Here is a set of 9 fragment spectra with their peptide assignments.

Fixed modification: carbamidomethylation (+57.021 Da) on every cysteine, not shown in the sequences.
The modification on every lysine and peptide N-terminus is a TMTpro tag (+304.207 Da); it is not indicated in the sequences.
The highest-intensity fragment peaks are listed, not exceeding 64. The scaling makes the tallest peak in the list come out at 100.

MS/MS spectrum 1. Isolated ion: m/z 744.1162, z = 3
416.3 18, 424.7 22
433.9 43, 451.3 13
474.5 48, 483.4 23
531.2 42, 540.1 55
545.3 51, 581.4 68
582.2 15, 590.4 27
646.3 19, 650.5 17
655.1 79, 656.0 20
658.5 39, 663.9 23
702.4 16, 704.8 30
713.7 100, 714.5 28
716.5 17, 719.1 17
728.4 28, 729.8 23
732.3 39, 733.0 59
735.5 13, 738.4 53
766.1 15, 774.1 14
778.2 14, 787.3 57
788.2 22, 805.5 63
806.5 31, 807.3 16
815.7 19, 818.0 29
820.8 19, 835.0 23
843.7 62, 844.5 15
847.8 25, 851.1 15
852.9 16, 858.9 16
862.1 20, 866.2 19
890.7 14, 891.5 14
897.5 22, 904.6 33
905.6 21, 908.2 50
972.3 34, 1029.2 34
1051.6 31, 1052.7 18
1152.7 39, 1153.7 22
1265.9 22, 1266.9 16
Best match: LIPHTVLTFVFLEQLR
Match confidence: 99%
Mods: only the fixed ones
Observed mass: 2229.327 Da
Peak assignments:
mz,ion
713.7,b10++
655.1,b9-H2O++
581.4,b8-H2O++
805.5,y6
843.7,b12++
787.3,b11++
540.1,b7++
738.4,precursor-H2O+++
545.3,y4
908.2,b13++
433.9,b5++
1152.7,y9
658.5,y5
972.3,b14++
904.6,y7
806.5,y6 M+1
1051.6,y8
590.4,b8++
483.4,b6++
663.9,b9++
1265.9,y10
1153.7,y9 M+1
905.6,y7 M+1
1052.7,y8 M+1
416.3,y3
1266.9,y10 M+1
778.2,b11-H2O++

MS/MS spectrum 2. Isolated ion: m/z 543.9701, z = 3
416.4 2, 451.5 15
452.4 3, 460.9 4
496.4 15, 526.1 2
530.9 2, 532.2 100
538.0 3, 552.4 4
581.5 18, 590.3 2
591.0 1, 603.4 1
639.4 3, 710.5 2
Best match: GGQNSTAASTK
Match confidence: 90%
Mods: only the fixed ones
Observed mass: 1628.888 Da
Peak assignments:
mz,ion
581.5,b10-H2O++
496.4,b8++
451.5,y1
460.9,b7++
552.4,y2
639.4,y3
452.4,y1 M+1
590.3,b10++
530.9,b9-H2O++
710.5,y4

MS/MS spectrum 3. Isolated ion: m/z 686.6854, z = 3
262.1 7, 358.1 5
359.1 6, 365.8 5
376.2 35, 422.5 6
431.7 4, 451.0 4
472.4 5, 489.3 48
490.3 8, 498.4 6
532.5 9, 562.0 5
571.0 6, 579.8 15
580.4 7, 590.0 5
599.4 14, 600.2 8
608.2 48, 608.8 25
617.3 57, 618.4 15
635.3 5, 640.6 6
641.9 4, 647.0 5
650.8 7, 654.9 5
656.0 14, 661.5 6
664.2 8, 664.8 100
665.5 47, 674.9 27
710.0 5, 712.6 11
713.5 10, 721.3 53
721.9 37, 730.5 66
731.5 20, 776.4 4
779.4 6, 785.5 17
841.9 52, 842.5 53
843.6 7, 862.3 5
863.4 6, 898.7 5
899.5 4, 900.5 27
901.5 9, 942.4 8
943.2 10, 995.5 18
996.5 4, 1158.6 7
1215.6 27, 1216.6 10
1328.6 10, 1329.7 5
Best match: NTDGSTDYGILQINSR
Match confidence: 99%
Mods: only the fixed ones
Observed mass: 2057.034 Da
Peak assignments:
mz,ion
664.8,b10++
730.5,y6
617.3,y5
721.3,b11++
841.9,b13++
608.2,b9++
489.3,y4
376.2,y3
900.5,y8
674.9,y12-H2O++
1215.6,b9
731.5,y6 M+1
995.5,b7
785.5,b12++
579.8,b8++
618.4,y5 M+1
599.4,y5-H2O or b9-H2O++
656.0,b10-H2O++
712.6,y13++ or b11-H2O++
1216.6,b9 M+1
1328.6,b10
532.5,y9++
901.5,y8 M+1
490.3,y4 M+1
262.1,y2
1158.6,b8
779.4,b5
359.1,y3-NH3
640.6,y11++
863.4,b6-NH3
365.8,y6++
472.4,y4-NH3
635.3,b3
1329.7,b10 M+1
590.0,y10++
451.0,y8++
996.5,b7 M+1
776.4,b12-H2O++

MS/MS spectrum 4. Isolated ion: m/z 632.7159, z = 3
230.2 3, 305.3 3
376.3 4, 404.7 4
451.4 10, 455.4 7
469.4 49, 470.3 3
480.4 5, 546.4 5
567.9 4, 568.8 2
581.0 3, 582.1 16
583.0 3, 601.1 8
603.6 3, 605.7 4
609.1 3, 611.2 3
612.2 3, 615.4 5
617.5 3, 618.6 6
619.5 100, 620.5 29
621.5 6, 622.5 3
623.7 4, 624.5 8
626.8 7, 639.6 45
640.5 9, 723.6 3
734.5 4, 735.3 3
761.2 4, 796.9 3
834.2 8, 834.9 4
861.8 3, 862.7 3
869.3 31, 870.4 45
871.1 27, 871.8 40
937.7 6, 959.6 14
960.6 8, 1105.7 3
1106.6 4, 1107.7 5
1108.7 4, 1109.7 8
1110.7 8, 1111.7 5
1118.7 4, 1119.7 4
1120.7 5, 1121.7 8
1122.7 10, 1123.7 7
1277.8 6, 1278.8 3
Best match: AKEPGADPAK
Match confidence: 99%
Mods: only the fixed ones
Observed mass: 1895.126 Da
Peak assignments:
mz,ion
619.5,y3
469.4,b3++
639.6,b7++
620.5,y3 M+1
582.1,b6++
959.6,y7
451.4,y1
960.6,y7 M+1
937.7,b3
1277.8,b7
480.4,y7++
546.4,b5++
734.5,y4
761.2,y9++
376.3,b1
862.7,y6
723.6,b9++
1278.8,b7 M+1

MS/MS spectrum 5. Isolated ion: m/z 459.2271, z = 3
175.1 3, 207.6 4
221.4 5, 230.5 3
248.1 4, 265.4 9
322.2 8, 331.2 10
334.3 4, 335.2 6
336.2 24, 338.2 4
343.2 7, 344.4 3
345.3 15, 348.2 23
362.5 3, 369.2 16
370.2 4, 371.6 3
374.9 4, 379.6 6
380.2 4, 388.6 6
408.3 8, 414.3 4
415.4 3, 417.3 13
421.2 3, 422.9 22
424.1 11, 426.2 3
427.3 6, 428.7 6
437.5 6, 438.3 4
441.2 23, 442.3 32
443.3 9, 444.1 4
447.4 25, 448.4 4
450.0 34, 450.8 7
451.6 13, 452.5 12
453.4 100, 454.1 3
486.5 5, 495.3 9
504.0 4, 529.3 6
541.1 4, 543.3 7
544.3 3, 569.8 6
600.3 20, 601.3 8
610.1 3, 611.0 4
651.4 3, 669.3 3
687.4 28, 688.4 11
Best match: HSCSGSSPPR
Match confidence: 99%
Mods: only the fixed ones
Observed mass: 1374.659 Da
Peak assignments:
mz,ion
453.4,precursor-H2O+++
442.3,b1
687.4,y7
600.3,y6
369.2,y3
345.3,b3++
417.3,b5++
688.4,y7 M+1
443.3,b1 M+1
265.4,b2++
495.3,b7-H2O++
543.3,y5
529.3,b2
414.3,a1
370.2,y3 M+1
544.3,y5 M+1
175.1,y1

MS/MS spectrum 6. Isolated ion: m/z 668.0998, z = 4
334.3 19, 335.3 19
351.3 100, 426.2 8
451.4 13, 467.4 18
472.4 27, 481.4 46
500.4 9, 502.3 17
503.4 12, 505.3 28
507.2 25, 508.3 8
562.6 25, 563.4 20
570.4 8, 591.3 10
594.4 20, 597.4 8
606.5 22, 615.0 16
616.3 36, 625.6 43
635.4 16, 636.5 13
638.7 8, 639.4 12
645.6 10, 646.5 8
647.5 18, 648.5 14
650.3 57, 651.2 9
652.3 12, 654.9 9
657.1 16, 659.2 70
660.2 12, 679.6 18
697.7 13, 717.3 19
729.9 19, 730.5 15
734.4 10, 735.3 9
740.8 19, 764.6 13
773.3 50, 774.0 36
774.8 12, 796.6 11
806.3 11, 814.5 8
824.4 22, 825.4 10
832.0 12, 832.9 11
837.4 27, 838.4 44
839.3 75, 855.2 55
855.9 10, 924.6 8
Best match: SEESSHYSTEKESEK
Match confidence: 99%
Mods: only the fixed ones
Observed mass: 2668.370 Da
Peak assignments:
mz,ion
650.3,b3
855.2,y9++
773.3,y8++
481.4,b6++
625.6,b11+++
616.3,y10+++
606.5,b8++
824.4,b5
729.9,y7++
657.1,b9++
451.4,y1
796.6,y4
825.4,b5 M+1
651.2,b3 M+1
597.4,b8-H2O++
570.4,y9+++

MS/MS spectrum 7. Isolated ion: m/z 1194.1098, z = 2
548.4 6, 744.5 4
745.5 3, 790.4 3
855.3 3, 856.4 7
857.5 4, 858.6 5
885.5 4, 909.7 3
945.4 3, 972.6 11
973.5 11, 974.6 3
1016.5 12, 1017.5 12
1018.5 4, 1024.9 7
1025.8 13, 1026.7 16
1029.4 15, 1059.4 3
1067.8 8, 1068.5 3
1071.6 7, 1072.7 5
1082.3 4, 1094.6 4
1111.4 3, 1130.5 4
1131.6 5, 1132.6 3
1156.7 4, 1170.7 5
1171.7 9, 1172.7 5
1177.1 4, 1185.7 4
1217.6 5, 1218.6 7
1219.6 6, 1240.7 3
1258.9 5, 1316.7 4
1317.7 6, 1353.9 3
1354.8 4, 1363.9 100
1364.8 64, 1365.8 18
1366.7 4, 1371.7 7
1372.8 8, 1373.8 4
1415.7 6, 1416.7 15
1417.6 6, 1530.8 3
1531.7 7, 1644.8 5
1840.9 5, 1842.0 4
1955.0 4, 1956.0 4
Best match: ENPVLDVVSNPEQTAGEER
Match confidence: 90%
Mods: only the fixed ones
Observed mass: 2386.205 Da
Peak assignments:
mz,ion
1016.5,y9
972.6,b6
1371.7,b10
1071.6,b7
1415.7,y13
548.4,b2
1072.7,b7 M+1
1217.6,y11
1170.7,b8
1354.8,b10-NH3
1955.0,b16
1130.5,y10
744.5,b4
1956.0,b16 M+1
1316.7,y12
790.4,y7
1530.8,y14
1353.9,b10-H2O
1240.7,b9-NH3

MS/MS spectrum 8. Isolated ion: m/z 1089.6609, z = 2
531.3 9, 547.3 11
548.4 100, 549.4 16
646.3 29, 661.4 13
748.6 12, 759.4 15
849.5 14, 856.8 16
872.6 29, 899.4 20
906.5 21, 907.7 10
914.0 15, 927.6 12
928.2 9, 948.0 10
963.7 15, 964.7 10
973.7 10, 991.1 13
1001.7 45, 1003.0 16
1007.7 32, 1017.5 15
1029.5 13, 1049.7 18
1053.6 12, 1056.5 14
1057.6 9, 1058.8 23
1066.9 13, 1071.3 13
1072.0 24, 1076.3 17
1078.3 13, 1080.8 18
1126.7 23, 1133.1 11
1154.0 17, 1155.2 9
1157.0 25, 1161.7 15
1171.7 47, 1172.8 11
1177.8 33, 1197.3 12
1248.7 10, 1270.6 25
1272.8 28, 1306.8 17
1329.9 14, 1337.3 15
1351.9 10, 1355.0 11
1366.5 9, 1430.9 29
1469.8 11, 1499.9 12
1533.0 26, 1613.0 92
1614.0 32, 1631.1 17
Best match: LLDLLEGLTGTSLPK
Match confidence: 99%
Mods: only the fixed ones
Observed mass: 2177.307 Da
Peak assignments:
mz,ion
548.4,y2
1613.0,b13-H2O
1171.7,b8
1001.7,b6
1177.8,y9
1007.7,y7
1614.0,b13-H2O M+1
646.3,b3
1430.9,b11
872.6,b5
1272.8,b9
1533.0,y12
1058.8,b7
906.5,y6
1080.8,precursor-H2O++
1631.1,b13
1306.8,y10
549.4,y2 M+1
759.4,b4
849.5,y5
1329.9,b10
748.6,y4
1499.9,b12-H2O
1172.8,b8 M+1
907.7,y6 M+1
973.7,a6

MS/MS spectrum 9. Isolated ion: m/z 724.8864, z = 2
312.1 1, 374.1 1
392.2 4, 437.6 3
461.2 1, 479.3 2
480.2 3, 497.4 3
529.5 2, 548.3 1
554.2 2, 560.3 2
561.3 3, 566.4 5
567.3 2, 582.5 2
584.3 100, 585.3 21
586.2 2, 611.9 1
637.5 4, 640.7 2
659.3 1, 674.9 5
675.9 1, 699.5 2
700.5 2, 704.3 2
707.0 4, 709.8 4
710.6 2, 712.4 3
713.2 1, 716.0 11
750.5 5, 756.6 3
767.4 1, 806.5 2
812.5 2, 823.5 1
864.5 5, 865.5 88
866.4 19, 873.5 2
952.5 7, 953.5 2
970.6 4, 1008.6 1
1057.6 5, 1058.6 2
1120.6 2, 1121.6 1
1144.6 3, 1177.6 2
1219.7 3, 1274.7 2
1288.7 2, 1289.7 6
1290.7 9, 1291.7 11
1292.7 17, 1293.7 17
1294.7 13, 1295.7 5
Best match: SSSALDSPAGPR
Match confidence: 99%
Mods: only the fixed ones
Observed mass: 1447.758 Da
Peak assignments:
mz,ion
584.3,y6
865.5,b6
585.3,y6 M+1
716.0,precursor-H2O++
1057.6,y11
750.5,b5
392.2,b1
970.6,y10
637.5,b4
497.4,y5
480.2,y5-NH3
1120.6,b9
1058.6,y11 M+1
1177.6,b10
812.5,y8
529.5,y11++
1274.7,b11
1121.6,b9 M+1

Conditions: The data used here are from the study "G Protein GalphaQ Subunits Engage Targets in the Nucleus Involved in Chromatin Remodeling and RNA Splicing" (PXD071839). Source organism: Homo sapiens. Proximity labeling screen to identify signaling partners of the G protein alpha subunit Galphaq in HEK293A cells using TurboID fused to wild-type or constitutively active (Q209L) Galphaq, with a plasma membrane-targeted TurboID-CaaX as a non-specific control, each in triplicate. Biotinylated proteins were captured by streptavidin and quantified by TMT10plex multiplexed LC-MS/MS. Biotin labeling (500 µM, 1 h), streptavidin pulldown, on-bead trypsin digestion, TMT10plex labeling, high-pH reversed-phase fractionation into 8 fractions; nano-LC C18 on Orbitrap Fusion with multinotch SPS-MS3; Proteome Discoverer 2.4. Conditions of this sample: strain: HEK293A; material: cells; extract: streptavidin pulldown of biotinylated proteins; multiplexed conditions: Galphaq(Q209L)-TurboID, Galphaq(wild type)-TurboID, TurboID-CaaX control. The protease here was trypsin. Instrument used: Orbitrap Fusion. Fragmentation used: CID. Fragment m/z values are accurate only to about 0.5.